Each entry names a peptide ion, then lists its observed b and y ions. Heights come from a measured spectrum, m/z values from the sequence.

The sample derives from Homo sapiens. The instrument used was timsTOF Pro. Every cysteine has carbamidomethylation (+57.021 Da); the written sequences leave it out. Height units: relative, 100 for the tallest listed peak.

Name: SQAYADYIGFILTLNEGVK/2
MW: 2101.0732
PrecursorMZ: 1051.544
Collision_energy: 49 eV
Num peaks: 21
287.135 67 b3
432.245 69 y4
450.198 51 b4
521.235 67 b5
546.288 93 y5
636.262 56 b6
659.372 77 y6
760.420 100 y7
799.326 51 b7
873.504 75 y8
912.410 51 b8
969.431 32 b9
986.588 84 y9
1116.500 42 b10
1133.656 57 y10
1190.678 92 y11
1229.584 33 b11
1303.762 39 y12
1466.825 22 y13
1581.852 40 y14
1652.889 8 y15

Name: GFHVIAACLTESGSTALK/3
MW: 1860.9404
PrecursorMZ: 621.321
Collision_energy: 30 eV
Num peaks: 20
342.156 91 b3
428.710 72 b8²⁺
441.224 36 b4
485.252 84 b9²⁺
519.314 5 y5
535.776 55 b10²⁺
554.309 50 b5
576.335 5 y6
583.790 100 y11²⁺
625.346 71 b6
663.367 57 y7
672.324 77 b13²⁺
696.383 82 b7
792.410 74 y8
829.433 6 y16²⁺
856.413 95 b8
858.425 46 b17²⁺
893.457 66 y9
969.497 33 b9
1006.542 43 y10

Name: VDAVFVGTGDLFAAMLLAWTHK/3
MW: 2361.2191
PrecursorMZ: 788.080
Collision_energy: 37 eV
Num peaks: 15
286.140 85 b3
385.208 57 b4
532.277 84 b5
571.299 88 y4
642.336 63 y5
688.366 51 b7
755.420 42 y6
787.413 79 y14²⁺
866.448 100 y16²⁺
868.504 76 y7
915.982 74 y17²⁺
999.544 20 y8
1070.582 25 y9
1141.619 8 y10
1292.652 34 b13

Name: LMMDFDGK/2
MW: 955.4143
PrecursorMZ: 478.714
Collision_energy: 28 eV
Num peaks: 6
245.132 39 b2
319.161 31 y3
466.230 45 y4
581.257 39 y5
712.297 100 y6
843.338 36 y7

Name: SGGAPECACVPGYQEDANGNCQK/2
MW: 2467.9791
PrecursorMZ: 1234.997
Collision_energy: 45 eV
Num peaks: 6
730.282 100 b8
791.346 51 y7
989.382 54 b10
1035.416 76 y9
1306.519 42 b13
1678.647 32 b16

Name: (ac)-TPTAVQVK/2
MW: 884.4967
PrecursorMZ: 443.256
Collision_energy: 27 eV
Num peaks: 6
374.240 24 y3
473.308 36 y4
512.271 24 b5
544.345 25 y5
640.330 15 b6
645.393 100 y6